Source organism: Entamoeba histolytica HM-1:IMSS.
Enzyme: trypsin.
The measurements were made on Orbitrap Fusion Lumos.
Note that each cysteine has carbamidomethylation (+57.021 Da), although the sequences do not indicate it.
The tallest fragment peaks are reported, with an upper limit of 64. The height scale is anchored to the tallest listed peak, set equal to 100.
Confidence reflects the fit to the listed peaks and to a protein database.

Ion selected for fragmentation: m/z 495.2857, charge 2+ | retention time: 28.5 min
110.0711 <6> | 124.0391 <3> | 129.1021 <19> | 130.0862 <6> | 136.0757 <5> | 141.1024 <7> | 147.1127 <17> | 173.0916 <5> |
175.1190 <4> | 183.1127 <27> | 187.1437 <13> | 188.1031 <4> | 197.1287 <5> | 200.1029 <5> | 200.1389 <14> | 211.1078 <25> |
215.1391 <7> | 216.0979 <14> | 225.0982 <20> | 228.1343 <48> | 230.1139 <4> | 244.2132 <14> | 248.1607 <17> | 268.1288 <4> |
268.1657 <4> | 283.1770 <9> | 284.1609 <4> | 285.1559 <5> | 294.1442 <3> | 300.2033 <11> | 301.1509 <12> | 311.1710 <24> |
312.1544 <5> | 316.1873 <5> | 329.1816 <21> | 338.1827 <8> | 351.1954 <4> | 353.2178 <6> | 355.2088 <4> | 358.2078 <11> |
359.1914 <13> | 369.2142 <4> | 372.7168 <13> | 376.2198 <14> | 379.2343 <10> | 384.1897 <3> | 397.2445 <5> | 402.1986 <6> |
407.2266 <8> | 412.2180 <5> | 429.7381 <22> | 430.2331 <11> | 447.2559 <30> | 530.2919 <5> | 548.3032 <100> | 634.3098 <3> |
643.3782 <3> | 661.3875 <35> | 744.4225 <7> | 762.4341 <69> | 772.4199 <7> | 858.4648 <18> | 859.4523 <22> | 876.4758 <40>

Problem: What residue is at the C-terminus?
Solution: Lysine, K.

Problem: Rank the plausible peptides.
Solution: INTITAQTK (firm)

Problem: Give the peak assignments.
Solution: y1-18 = 129.1021; y1-17 = 130.0862; y1 = 147.1127; int TA = 173.0916; int TI-28 = 187.1437; int NT-28 = 188.1031; int TI-18 = 197.1287; int AQ = 200.1029; a2 = 200.1389; b2-17 = 211.1078; int TI = 215.1391; int NT = 216.0979; b2 = 228.1343; int QT = 230.1139; y2 = 248.1607; int TAQ = 301.1509; b3-18 = 311.1710; b3-17 = 312.1544; int TIT = 316.1873; b3 = 329.1816; y3-18 = 358.2078; y3-17 = 359.1914; y7-18(2+) = 372.7168; y3 = 376.2198; int TAQT = 402.1986; y8-18(2+) = 429.7381; y4-17 = 430.2331; y4 = 447.2559; y5-18 = 530.2919; y5 = 548.3032; y6-18 = 643.3782; y6 = 661.3875; y7-18 = 744.4225; y7 = 762.4341; y8-18 = 858.4648; y8-17 = 859.4523; y8 = 876.4758

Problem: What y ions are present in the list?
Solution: y1, y2, y3, y4, y5, y6, y7 and y8.

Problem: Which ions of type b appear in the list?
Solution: b2 and b3.